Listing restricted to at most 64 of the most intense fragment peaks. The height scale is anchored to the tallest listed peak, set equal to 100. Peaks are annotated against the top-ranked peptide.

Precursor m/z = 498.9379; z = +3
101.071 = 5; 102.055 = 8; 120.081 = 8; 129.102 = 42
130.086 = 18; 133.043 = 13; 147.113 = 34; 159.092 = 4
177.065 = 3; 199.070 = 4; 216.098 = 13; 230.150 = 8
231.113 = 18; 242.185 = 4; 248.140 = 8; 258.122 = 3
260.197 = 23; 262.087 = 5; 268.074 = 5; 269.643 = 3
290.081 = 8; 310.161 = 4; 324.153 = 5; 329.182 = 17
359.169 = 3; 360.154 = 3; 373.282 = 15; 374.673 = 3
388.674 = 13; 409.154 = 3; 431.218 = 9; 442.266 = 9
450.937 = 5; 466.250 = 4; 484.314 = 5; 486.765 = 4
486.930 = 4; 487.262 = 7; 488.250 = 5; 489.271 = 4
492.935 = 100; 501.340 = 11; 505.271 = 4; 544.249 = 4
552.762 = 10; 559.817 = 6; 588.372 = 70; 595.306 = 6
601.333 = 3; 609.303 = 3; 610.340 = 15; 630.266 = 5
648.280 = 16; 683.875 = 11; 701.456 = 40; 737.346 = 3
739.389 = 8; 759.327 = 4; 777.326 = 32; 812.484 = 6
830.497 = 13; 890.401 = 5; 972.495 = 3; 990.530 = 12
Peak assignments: 147.113 = y1, 260.197 = y2, 373.282 = y3, 501.340 = y4, 588.372 = y5, 701.456 = y6, 830.497 = y7, 990.530 = y8, 559.817 = y9^2, 610.340 = y10^2, 683.875 = y11^2, 129.102 = y1-H2O, 130.086 = y1-NH3, 242.185 = y2-H2O, 484.314 = y4-NH3, 812.484 = y7-H2O, 486.765 = y8-H2O^2, 601.333 = y10-H2O^2, 258.122 = b2-H2O, 359.169 = b3-H2O, 360.154 = b3-NH3, 487.262 = b4-H2O, 488.250 = b4-NH3, 648.280 = b5-NH3, 324.153 = b5-H2O^2, 777.326 = b6-NH3, 388.674 = b6-H2O^2, 890.401 = b7-NH3, 552.762 = b9-H2O^2, 609.303 = b10-H2O^2, 101.071 = a1, 248.140 = a2, 492.935 = parent-H2O^3, 216.098 = int SQ, 230.150 = int TK, 262.087 = int C[Carbamidomethyl]E-CO, 290.081 = int C[Carbamidomethyl]E, 329.182 = int LSQ, 442.266 = int LSQL, 102.055 = imm. E, 120.081 = imm. F, 133.043 = imm. C(cam)
First choice: QFTKC[Carbamidomethyl]ELSQLLK 0.99
Mods: carbamidomethylation on C5
Calculated mass: 1493.7912 Da
Explained intensity: 85%
Bonds covered: 11 of 11
Organism: Homo sapiens

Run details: The sample was taken from Homo sapiens. Enzyme: trypsin. MS2 fragmentation method: HCD.